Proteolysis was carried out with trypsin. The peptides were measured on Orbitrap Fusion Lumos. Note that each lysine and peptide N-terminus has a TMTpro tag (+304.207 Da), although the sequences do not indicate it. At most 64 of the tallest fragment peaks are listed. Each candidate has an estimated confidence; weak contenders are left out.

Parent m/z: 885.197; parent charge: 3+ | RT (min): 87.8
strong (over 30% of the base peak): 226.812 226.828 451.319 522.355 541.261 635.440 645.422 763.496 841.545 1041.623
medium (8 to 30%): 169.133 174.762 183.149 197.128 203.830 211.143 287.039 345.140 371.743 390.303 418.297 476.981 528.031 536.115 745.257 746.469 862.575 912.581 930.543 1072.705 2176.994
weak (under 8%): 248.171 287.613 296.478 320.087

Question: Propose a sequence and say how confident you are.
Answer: ILNPVAEPVTQDPLVQLAK 0.99

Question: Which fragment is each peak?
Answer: 169.13 = int PV-CO; 183.15 = int PL-CO; 197.13 = int PV; 211.14 = int PL; 345.14 = int TQD; 390.30 = a1; 418.30 = b1; 451.32 = y1; 522.36 = y2; 541.26 = int PVTQD; 635.44 = y3; 645.42 = b3; 746.47 = y4-NH3; 763.50 = y4; 841.55 = b5; 912.58 = b6; 1041.62 = b7; 1072.71 = y7

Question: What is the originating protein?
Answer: Tetratricopeptide repeat protein (Bd1474, Q6MMZ5), residues 143 to 161.

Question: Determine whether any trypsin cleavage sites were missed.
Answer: No site was missed.